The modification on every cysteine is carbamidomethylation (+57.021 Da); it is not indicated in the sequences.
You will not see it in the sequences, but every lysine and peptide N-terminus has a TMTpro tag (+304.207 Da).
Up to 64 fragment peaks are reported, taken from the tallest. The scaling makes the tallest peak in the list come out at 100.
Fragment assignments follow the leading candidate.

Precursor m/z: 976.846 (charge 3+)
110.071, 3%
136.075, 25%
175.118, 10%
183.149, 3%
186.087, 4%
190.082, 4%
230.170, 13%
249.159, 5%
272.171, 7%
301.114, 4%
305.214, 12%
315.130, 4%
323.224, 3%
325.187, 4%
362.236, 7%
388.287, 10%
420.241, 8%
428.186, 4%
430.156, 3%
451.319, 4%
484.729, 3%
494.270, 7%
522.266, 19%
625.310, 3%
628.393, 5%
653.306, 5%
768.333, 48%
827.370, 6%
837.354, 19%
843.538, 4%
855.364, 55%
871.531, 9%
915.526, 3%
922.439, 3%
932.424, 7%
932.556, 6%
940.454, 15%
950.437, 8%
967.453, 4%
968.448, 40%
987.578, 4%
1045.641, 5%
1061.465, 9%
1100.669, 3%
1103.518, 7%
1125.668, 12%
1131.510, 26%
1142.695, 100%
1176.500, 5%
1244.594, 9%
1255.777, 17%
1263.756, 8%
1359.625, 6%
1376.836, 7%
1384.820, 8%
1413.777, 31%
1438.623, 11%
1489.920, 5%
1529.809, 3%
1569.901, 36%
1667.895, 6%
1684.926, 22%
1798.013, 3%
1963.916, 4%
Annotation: 175.118 is y1, 272.171 is y2, 932.556 is y5, 1045.641 is y6, 1142.695 is y7, 1255.777 is y8, 628.393 is y8²⁺, 1384.820 is y9, 1569.901 is y11, 1684.926 is y12, 1798.013 is y13, 362.236 is b1, 522.266 is b2, 653.306 is b3, 768.333 is b4, 855.364 is b5, 968.448 is b6, 1131.510 is b7, 1244.594 is b8, 1359.625 is b9, 915.526 is y5-NH3, 1125.668 is y7-NH3, 1667.895 is y12-NH3, 837.354 is b5-H2O, 950.437 is b6-H2O, 494.270 is a2, 625.310 is a3, 827.370 is a5, 940.454 is a6, 1103.518 is a7, 186.087 is GQ internal, 301.114 is N(deam)GQ internal, 315.130 is GQE internal, 325.187 is PLN internal, 430.156 is N(deam)GQE internal, 871.531 is PLNNK internal, 136.075 is immonium Y, 305.214 is intact tag
Top candidate: GCMDSIYLN(deam)GQELPLNNKPR 99%
Mods: deamidation on N9 | Bond coverage: 16 of 19 | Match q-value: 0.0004 | Protein match: FAT atypical cadherin 1 (Fat1, A0A1L1SQU7) | Observed mass: 2927.516 Da

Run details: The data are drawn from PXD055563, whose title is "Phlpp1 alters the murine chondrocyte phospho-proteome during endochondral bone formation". Species sampled: Mus musculus. Sample conditions: material: chondrocytes; extract: total protein (unenriched); fraction: 04. Proteolytic enzyme: trypsin. Data were collected on Orbitrap Fusion Lumos.